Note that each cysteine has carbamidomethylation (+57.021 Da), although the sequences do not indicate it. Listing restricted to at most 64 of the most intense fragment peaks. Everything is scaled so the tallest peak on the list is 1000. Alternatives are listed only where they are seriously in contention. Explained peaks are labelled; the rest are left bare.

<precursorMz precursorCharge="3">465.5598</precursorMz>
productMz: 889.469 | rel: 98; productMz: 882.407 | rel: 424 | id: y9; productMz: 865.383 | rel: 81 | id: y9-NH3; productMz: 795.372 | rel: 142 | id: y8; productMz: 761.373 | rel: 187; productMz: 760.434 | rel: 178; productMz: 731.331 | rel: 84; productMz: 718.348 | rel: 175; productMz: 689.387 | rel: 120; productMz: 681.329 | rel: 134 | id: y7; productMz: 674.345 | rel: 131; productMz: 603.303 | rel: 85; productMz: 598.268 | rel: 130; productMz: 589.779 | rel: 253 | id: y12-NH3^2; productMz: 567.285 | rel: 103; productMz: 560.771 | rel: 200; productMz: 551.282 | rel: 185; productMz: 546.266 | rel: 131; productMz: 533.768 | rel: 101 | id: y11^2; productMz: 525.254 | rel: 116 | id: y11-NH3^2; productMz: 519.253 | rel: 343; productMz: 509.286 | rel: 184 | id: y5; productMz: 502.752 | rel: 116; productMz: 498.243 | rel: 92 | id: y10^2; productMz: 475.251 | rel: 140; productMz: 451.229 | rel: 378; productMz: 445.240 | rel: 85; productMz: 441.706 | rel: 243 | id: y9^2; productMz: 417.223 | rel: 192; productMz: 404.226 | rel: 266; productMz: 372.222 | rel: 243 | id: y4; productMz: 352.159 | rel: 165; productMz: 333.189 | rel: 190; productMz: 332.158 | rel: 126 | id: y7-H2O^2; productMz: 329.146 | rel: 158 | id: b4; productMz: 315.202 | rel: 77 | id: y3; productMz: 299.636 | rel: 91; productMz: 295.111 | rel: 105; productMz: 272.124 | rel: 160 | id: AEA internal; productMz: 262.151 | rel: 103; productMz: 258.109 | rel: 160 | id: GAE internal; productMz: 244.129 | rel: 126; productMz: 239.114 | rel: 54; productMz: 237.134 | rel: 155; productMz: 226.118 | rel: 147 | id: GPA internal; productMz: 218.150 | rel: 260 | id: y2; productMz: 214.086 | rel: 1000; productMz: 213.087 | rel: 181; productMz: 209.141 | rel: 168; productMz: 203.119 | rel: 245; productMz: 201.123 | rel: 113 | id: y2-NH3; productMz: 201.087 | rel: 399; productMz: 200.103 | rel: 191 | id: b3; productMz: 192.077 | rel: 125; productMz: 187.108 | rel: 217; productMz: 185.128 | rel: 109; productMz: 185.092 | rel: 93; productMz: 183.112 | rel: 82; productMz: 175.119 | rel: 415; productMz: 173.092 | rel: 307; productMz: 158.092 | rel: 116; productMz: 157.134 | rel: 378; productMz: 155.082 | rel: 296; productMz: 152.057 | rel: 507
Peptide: AGAEAISNGDHGPAK, 0.99
Elemental formula: C57H91N19O22; Precursor error: -0.7 ppm; Intensity explained: 28%; Backbone bonds with an ion: 10 of 14

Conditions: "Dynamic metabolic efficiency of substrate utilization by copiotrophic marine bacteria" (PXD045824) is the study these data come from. The study covers Alteromonas macleodii and Ruegeria pomeroyi DSS-3. Sample details: strain: DSS-3; material: cells; medium: glucose + acetate. Digested with trypsin. Mass spectrometer: Orbitrap Fusion.